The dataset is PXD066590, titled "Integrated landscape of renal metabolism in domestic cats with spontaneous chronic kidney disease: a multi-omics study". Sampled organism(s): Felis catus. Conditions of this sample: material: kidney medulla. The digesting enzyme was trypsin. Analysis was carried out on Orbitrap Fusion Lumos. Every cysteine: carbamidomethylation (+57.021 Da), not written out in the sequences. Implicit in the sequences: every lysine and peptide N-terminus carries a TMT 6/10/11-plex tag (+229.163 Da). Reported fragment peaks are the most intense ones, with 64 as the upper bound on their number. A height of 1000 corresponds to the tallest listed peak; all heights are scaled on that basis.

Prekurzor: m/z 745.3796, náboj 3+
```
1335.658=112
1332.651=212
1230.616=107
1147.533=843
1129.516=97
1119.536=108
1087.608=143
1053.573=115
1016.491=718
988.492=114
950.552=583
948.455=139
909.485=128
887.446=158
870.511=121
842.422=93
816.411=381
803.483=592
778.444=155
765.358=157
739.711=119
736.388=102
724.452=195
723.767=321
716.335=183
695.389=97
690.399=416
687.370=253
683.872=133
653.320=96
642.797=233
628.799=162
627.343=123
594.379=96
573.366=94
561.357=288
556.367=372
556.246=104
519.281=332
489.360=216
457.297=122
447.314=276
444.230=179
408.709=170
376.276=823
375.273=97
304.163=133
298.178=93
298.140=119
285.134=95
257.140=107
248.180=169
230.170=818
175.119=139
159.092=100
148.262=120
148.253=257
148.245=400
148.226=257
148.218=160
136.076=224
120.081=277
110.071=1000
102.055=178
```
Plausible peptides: {"GMTPAEAEMHFLENAK": "secure"}
Explained intensity: 60% | Bonds covered: 12 of 15 | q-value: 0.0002 | Protein: FERM domain-containing protein (EPB41L3, A0ABI7W948) | Observed mass: 2233.117 Da | Order not fixed by the main ion series: G1-T3, P4-A5
Matched peaks:
```
1335.658=112 ?
1332.651=212 ?
1230.616=107 ?
1147.533=843 b(9)
1129.516=97 b(9)-H2O
1119.536=108 a(9)
1087.608=143 y(7)
1053.573=115 ?
1016.491=718 b(8)
988.492=114 a(8)
950.552=583 y(6)
948.455=139 ?
909.485=128 ?
887.446=158 b(7)
870.511=121 ?
842.422=93 ?
816.411=381 b(6)
803.483=592 y(5)
778.444=155 ?
765.358=157 ?
739.711=119 precursor-NH3(3+)
736.388=102 ?
724.452=195 ?
723.767=321 ?
716.335=183 b(11)(2+)
695.389=97 ?
690.399=416 y(4)
687.370=253 b(5)
683.872=133 ?
653.320=96 ?
642.797=233 b(10)(2+)
628.799=162 ?
627.343=123 ?
594.379=96 ?
573.366=94 ?
561.357=288 y(3)
556.367=372 ?
556.246=104 ?
519.281=332 b(3)
489.360=216 ?
457.297=122 ?
447.314=276 y(2)
444.230=179 ?
408.709=170 ?
376.276=823 y(1)
375.273=97 ?
304.163=133 ?
298.178=93 ?
298.140=119 internal-PAE
285.134=95 internal-HF
257.140=107 internal-HF-CO
248.180=169 ?
230.170=818 cleaved tag
175.119=139 ?
159.092=100 ?
148.262=120 ?
148.253=257 ?
148.245=400 ?
148.226=257 ?
148.218=160 ?
136.076=224 ?
120.081=277 immonium F
110.071=1000 immonium H
102.055=178 immonium E
```